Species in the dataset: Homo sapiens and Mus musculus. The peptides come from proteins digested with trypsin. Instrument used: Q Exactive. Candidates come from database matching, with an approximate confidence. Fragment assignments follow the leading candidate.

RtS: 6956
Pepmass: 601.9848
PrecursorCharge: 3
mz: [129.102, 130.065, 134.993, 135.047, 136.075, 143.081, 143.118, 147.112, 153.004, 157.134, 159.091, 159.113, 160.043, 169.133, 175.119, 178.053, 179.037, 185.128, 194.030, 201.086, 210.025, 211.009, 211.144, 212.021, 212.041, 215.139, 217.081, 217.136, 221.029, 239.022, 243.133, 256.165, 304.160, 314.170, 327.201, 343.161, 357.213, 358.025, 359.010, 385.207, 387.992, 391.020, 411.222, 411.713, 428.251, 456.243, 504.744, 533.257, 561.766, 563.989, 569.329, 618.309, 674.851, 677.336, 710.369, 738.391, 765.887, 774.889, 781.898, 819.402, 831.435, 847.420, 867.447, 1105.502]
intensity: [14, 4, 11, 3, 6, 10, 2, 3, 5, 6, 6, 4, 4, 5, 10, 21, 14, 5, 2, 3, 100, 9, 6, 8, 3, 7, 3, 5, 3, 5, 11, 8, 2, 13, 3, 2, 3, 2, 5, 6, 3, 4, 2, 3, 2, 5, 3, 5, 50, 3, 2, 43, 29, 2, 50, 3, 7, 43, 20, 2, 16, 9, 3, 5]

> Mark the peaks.
* 175.12 = y_1 +R
* 304.16 = y_2 +E
* 411.71 = y_6++
* 504.74 = y_8++ +GE
* 533.26 = y_9++ +G
* 561.77 = y_10++ +G
* 618.31 = y_11++ +L
* 674.85 = y_12++ +L
* 710.37 = y_13++ +A
* 774.89 = y_14++ +E
* 831.44 = y_15++ +L
* 143.08 = b_2 +AA
* 256.17 = b_3 +L
* 385.21 = b_4 +E
* 456.24 = b_5 +A
* 569.33 = b_6 +L
* 677.34 = y_5-NH3
* 1105.50 = y_10-NH3
* 765.89 = y_14-H2O++
* 357.21 = a_4
* 428.25 = a_5
* 157.13 = internal AL-CO
* 185.13 = internal AL
* 201.09 = internal EA
* 215.14 = internal LE-CO
* 243.13 = internal LE
* 314.17 = internal ALE
* 136.08 = Imm-Y

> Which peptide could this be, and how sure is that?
{"AALEALLGGGEQAYRER": "high, 99%"}

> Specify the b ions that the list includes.
b2, b3, b4, b5 and b6.

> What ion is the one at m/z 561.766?
For m/z 561.766, the assignment is y_10++: the last 10 residues (GGGEQAYRER), charge 2+.